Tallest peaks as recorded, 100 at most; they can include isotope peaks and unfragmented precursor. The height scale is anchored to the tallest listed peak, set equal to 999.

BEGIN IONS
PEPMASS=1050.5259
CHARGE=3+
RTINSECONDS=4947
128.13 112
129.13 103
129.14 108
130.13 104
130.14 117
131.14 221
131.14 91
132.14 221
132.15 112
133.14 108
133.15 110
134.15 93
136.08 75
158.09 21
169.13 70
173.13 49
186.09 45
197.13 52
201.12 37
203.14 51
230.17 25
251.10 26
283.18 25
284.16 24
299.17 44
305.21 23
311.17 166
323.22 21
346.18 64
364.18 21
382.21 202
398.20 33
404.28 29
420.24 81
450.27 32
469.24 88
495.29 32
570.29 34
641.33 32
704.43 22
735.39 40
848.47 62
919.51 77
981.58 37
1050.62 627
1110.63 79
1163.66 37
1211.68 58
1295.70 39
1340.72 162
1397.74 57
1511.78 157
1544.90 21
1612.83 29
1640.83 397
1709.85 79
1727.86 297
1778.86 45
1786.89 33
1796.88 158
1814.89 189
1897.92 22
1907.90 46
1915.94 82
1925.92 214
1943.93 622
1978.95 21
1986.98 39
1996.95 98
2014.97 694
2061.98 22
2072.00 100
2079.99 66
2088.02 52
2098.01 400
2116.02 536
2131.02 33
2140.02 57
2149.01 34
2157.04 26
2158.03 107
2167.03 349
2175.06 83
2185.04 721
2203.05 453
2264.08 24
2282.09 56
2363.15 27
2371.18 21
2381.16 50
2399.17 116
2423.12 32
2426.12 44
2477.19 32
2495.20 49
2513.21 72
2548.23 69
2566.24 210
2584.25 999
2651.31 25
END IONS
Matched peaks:
* 128.13 = tag reporter
* 129.13 = tag reporter
* 129.14 = tag reporter
* 130.13 = tag reporter
* 130.14 = tag reporter
* 131.14 = tag reporter
* 131.14 = tag reporter
* 132.14 = tag reporter
* 132.15 = tag reporter
* 133.14 = tag reporter
* 133.15 = tag reporter
* 134.15 = tag reporter
* 136.08 = Imm-Y
* 158.09 = internal NA-CO
* 169.13 = internal PV-CO
* 173.13 = internal SL-CO
* 186.09 = internal NA
* 197.13 = internal PV
* 201.12 = internal SL
* 203.14 = y2
* 251.10 = internal YS
* 284.16 = internal SPV
* 299.17 = internal NAI
* 305.21 = intact tag
* 311.17 = internal PVN
* 382.21 = internal PVNA
* 398.20 = internal SPVN
* 420.24 = b1
* 495.29 = internal PVNAI
* 981.58 = b3
* 1110.63 = b4
* 1211.68 = b5
* 1340.72 = b6
* 1397.74 = b7
* 1511.78 = b8
* 1612.83 = a9
* 1640.83 = b9
* 1709.85 = b10-H2O
* 1727.86 = b10
* 1786.89 = a11
* 1796.88 = b11-H2O
* 1814.89 = b11
* 1915.94 = a12
* 1925.92 = b12-H2O
* 1943.93 = b12
* 1986.98 = a13
* 1996.95 = b13-H2O
* 2014.97 = b13
* 2088.02 = a14
* 2098.01 = b14-H2O
* 2116.02 = b14
* 2175.06 = a15
* 2185.04 = b15-H2O
* 2203.05 = b15
* 2282.09 = b16-H2O
* 2371.18 = a17
* 2381.16 = b17-H2O
* 2399.17 = b17
* 2495.20 = b18-H2O
* 2513.21 = b18
* 2566.24 = b19-H2O
* 2584.25 = b19
Proposed peptide: [TMTpro]-DK[TMTpro]EETEGNESSEATSPVNAIYSLA, 99%
Modifications: a TMTpro tag on the N-terminus and a TMTpro tag on K2
Chemical formula: C121[13C]14H215N29[15N]4O52
Theoretical neutral mass: 3148.5545 Da
Precursor error: +0.4 ppm
Cleavages seen: 18 of 23
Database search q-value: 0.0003
Protein's organism: Rattus norvegicus
Stretches of unproven order: K2-E3, P16-V17, I20-S22, L23-A24

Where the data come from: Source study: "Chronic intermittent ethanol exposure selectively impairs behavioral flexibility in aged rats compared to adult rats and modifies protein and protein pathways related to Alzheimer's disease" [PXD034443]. Material from Rattus norvegicus was analysed. Experimental condition: material: hippocampus; time: aged (70 weeks old at start); tmt mix: ethanol gavage and water gavage rats; fraction: 15. Digest: trypsin. MS/MS acquired on Q Exactive HF.